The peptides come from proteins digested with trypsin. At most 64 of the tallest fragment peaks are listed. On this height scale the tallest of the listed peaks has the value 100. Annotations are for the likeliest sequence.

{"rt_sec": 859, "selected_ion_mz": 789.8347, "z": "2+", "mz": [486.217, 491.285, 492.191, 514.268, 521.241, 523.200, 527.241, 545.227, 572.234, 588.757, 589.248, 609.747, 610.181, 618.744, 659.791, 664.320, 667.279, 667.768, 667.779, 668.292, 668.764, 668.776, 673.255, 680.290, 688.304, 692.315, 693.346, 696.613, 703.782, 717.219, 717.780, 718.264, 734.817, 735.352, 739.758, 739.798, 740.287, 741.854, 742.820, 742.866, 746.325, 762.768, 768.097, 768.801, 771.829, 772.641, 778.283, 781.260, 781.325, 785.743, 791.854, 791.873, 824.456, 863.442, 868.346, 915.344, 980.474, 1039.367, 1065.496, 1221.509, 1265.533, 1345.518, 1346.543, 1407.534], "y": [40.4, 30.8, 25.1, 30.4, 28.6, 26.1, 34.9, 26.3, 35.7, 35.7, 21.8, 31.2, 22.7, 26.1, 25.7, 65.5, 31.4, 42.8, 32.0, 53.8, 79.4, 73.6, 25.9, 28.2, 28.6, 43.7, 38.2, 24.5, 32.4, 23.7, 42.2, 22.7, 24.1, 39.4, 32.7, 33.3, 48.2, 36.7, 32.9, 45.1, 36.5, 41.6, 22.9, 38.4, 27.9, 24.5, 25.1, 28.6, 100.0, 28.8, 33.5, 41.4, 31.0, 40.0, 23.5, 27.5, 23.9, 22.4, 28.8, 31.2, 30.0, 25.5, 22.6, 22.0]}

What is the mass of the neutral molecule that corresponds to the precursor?
Mass (neutral) 1577.655 Da, computed as (m/z − 1.00728) × 2.

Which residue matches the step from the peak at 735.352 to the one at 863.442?
They sit 128.090 apart, and that matches lysine (K) (residue mass 128.095).

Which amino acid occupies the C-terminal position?
Residue: lysine (K).

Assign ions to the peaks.
| m/z | ion |
|---|---|
| 664.320 | y6 |
| 735.352 | y7 +A |
| 863.442 | y8 +K |
| 1221.509 | y10 +Y(+79.97)D |
| 668.764 | y11++ +D |
| 915.344 | b7 |
| 1345.518 | b11 |
| 673.255 | b11++ |
| 781.325 | p-NH3++ |

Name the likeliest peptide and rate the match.
LEDY(+79.97)DKAETEASK - 0.99

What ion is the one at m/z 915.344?
mz=915.344; ion=b7; description=the first 7 residues (LEDYDKA), charge 1+

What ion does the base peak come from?
At m/z 781.325: p-NH3++, corresponding to the whole peptide after loss of ammonia.

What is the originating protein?
Protein unc-45 homolog A (UNC45A, Q9H3U1), residues 71 to 83.